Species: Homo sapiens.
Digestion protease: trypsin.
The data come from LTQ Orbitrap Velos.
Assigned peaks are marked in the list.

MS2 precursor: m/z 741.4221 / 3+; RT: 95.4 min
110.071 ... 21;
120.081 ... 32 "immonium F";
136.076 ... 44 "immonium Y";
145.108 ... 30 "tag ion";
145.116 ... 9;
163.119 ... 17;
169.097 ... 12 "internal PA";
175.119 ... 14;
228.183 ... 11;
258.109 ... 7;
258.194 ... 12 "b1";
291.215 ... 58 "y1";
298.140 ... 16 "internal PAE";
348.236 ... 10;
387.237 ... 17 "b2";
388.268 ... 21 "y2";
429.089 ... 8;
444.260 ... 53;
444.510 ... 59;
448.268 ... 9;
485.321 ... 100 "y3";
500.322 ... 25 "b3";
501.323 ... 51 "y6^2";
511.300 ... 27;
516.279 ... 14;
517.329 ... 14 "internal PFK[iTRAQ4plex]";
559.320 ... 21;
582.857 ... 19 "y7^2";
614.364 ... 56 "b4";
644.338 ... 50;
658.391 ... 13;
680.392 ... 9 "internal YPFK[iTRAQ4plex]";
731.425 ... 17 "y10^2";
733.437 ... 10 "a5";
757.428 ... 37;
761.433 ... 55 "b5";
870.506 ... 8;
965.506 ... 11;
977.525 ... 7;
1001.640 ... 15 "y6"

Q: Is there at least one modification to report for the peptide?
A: Yes. Reportable: an iTRAQ 4-plex tag on the N-terminus, an iTRAQ 4-plex tag on K12 and an iTRAQ 4-plex tag on K15.

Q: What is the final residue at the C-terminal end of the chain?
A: Lysine, written K.

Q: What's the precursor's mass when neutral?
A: Multiplying (m/z − 1.00728) by 3 gives a neutral mass of 2221.244 Da.

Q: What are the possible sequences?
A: [iTRAQ4plex]-IEINFPAEYPFK[iTRAQ4plex]PPK[iTRAQ4plex] (99%)

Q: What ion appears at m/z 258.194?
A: Identity of m/z 258.194: b1 - the first residue (I), charge 1+.

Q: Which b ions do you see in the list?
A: b1, b2, b3, b4 and b5.

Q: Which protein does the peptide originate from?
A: Ubiquitin-conjugating enzyme E2 L3 (UBE2L3, P68036), residues 53 to 67.

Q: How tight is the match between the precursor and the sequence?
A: The theoretical value, m/z 741.4244, yields a relative error of -3.0 ppm.